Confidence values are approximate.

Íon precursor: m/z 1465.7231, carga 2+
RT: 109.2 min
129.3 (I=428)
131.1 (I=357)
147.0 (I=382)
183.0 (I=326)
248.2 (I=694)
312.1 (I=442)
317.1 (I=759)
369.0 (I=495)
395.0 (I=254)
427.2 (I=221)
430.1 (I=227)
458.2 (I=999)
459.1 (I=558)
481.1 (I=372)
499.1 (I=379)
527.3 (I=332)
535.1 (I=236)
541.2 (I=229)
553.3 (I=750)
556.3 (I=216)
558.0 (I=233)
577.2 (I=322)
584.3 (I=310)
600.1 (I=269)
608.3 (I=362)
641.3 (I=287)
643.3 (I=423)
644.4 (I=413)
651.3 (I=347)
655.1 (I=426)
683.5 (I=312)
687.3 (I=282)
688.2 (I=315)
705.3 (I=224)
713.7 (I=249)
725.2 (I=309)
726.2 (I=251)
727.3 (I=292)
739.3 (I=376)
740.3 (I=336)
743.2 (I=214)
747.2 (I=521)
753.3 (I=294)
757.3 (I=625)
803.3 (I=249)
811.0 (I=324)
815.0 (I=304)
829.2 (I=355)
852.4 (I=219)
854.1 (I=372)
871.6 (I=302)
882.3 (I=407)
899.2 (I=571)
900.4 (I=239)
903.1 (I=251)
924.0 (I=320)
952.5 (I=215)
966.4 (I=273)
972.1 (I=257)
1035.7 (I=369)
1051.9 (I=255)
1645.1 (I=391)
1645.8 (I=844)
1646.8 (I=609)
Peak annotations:
147.0: y_1
248.2: y_2
317.1: b_3
430.1: b_4
458.2: y_4
600.1: b_6
643.3: y_6
743.2: a_8
753.3: b_8-H2O
757.3: y_7
882.3: b_9-NH3
899.2: b_9
966.4: y_18++
1645.8: y_15
1646.8: y_15 iso1
Proposed peptide: MGQLGLGNQTDAVPSPAQ[+0.9840]IMYNGQPITK
Confidence: 30%
Close rivals: MGQLGLGN[+0.9840]QTDAVPSPAQIMYNGQPITK 30%; MGQLGLGNQ[+0.9840]TDAVPSPAQIMYNGQPITK 20%
Measured neutral mass: 2929.432 Da

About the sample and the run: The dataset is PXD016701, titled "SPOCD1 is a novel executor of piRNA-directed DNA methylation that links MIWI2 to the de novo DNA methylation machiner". Taxonomy: Mus musculus. Sample conditions: material: foetal testis; time: embryonic day 16.5; genotype: wild type; treatment: benzonase; extract: anti-HA immunoprecipitation. The proteins were cleaved with trypsin. Measured on Orbitrap Fusion Lumos (HCD). Fragment m/z values are accurate only to about 0.5.